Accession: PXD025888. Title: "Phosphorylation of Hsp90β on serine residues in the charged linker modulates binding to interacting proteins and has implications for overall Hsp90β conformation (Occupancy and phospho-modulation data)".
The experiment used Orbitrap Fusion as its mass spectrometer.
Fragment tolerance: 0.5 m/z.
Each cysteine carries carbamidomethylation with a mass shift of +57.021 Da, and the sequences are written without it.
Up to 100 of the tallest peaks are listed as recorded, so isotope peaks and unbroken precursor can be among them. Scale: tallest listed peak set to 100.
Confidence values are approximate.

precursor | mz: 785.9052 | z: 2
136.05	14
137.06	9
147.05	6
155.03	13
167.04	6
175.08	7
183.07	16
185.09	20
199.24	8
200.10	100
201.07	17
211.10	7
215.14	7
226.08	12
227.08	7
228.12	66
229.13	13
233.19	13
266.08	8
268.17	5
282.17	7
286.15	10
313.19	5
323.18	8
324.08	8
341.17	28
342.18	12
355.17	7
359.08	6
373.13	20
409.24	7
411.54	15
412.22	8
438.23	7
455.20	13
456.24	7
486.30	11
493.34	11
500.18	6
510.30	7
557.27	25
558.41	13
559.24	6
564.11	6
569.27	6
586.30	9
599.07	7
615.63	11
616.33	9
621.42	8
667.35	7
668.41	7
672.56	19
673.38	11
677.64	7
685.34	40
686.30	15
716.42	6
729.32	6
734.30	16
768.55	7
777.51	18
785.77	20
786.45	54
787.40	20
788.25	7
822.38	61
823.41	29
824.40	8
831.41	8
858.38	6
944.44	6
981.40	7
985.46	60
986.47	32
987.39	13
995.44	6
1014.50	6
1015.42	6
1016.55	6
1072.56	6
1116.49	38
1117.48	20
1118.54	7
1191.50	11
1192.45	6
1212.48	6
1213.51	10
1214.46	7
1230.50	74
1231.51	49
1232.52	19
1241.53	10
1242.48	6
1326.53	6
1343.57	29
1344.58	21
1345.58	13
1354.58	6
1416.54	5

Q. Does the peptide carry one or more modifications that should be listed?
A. Yes, modified as follows: a heavy SILAC label on R13.

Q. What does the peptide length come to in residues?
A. Peptide length = 13 residues.

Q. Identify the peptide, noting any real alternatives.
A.
1) NLLNMYHQALSTR[Label:13C(6)15N(4)] (firm)

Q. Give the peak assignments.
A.
m/z 136.05: immonium Y
m/z 167.04: y1-H2O
m/z 185.09: y1
m/z 200.10: a2
m/z 211.10: b2-NH3
m/z 228.12: b2
m/z 268.17: y2-H2O
m/z 286.15: y2
m/z 313.19: a3
m/z 323.18: b3-H2O
m/z 324.08: b3-NH3
m/z 341.17: b3
m/z 355.17: y3-H2O
m/z 373.13: y3
m/z 412.22: y7++
m/z 438.23: b4-NH3
m/z 455.20: b4
m/z 486.30: y4
m/z 493.34: y8++
m/z 557.27: y5
m/z 558.41: y5 iso1
m/z 569.27: b5-NH3
m/z 586.30: b5
m/z 667.35: y6-H2O
m/z 668.41: y6-NH3
m/z 672.56: y11++
m/z 685.34: y6
m/z 686.30: y6 iso1
m/z 822.38: y7
m/z 823.41: y7 iso1
m/z 858.38: a7
m/z 985.46: y8
m/z 986.47: y8 iso1
m/z 1014.50: b8
m/z 1116.49: y9
m/z 1117.48: y9 iso1
m/z 1212.48: y10-H2O
m/z 1213.51: y10-NH3
m/z 1214.46: y10-NH3 iso1
m/z 1230.50: y10
m/z 1231.51: y10 iso1
m/z 1326.53: y11-NH3
m/z 1343.57: y11
m/z 1344.58: y11 iso1

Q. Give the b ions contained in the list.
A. b2, b3, b4, b5 and b8.